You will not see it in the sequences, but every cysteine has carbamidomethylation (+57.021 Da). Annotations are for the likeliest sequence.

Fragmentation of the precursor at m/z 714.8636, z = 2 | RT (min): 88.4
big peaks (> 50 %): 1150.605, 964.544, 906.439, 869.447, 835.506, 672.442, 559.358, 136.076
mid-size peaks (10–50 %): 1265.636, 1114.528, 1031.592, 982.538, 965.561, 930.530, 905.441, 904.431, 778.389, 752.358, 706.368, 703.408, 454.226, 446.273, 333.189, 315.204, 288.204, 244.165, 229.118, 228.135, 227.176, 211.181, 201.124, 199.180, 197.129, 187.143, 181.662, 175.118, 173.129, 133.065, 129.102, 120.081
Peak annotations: [(136.076, "immonium Y"), (175.118, "y1"), (333.189, "y3"), (446.273, "y4"), (559.358, "y5"), (672.442, "y6"), (835.506, "y7"), (964.544, "y8"), (1150.605, "y10")]
Candidate: YNGEEYLILSAR at M+1 0.90
Modifications: none
Chemical formula: C64H98N16O21
Monoisotopic mass: 1426.7092 Da
Bonds covered: 8 of 11
Observed mass: 1427.713 Da (M+1 peak)
Order not shown by the fragments: Y1-N2, G3-E4, S10-A11

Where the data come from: The sample analysed here came from Mycobacterium tuberculosis H37Rv. Protease used: trypsin. Mass spectrometer: Orbitrap Eclipse.